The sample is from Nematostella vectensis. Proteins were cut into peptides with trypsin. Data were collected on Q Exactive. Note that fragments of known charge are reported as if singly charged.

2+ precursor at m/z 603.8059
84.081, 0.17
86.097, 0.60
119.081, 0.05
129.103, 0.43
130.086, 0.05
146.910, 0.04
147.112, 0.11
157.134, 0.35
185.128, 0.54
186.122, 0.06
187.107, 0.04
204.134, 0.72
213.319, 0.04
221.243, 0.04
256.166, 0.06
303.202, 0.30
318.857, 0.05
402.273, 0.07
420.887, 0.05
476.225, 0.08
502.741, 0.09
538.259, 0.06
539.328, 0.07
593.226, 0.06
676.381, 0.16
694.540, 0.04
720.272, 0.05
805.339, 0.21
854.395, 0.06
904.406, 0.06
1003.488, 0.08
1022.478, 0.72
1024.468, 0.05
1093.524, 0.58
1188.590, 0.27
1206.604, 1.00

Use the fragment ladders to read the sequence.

Precursor neutral mass is 1205.597 Da (m/z 603.8059, charge state 2+).

y ions: C-terminus first, starting mass water plus a proton (19.018):
y1 147.112: +128.094 = K
y2 204.134: +57.022 = G
y3 303.202: +99.068 = V
y4 402.273: +99.071 = V
y5 539.328: +137.055 = H
y6 676.381: +137.053 = H
y ion 1022.478: +346.097 = a gap that may be C(+57.02) + W (this step gives no order)
y ion 1093.524: +71.046 = A
From the last y ion up to MH+: 113.08 = L/I

From the N-terminus, the b series, with one proton (1.007) as its origin:
b2 185.128: +184.121 = a gap that may be A + L/I (this step gives no order)
b3 256.166: +71.038 = A
b ion 805.339: +549.173 = residues not identified by this step
b ion 904.406: +99.067 = V
Last b ion to MH+ minus water: 284.19 = a gap that may be K + R (this step gives no order)

Given the precursor mass, the b ion at 256.166 and the y ion at 676.381 break bonds that are 275.06 apart: a gap that may be C(+57.02) + D (this step gives no order)

Putting the steps together: LAA<gap 275.06>HHVVGK. This is not a full sequence. Mass does not tell L from I, so L stands for either.

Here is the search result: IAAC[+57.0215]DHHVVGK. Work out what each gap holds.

Gap 275.06 -> C[+57.0215]D (275.058)
Peptide mass: 1205.598 Da (calculated).

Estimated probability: 99%
Explained peaks: 147.11 y1 +K | 204.13 y2 +G | 303.20 y3 +V | 402.27 y4 +V | 539.33 y5 +H | 676.38 y6 +H | 476.23 y8^2+ +C[+57.0215]D | 1022.48 y9 +A | 1093.52 y10 +A | 185.13 b2 +IA | 256.17 b3 +A | 805.34 b7 | 904.41 b8 +V | 129.10 y1-18 | 130.09 y1-17 | 186.12 y2-18 | 187.11 y2-17 | 502.74 y9-18^2+ | 538.26 y10-18^2+ | 157.13 a2 | 1206.60 precursor | 84.08 immonium K-17 | 86.10 immonium L/I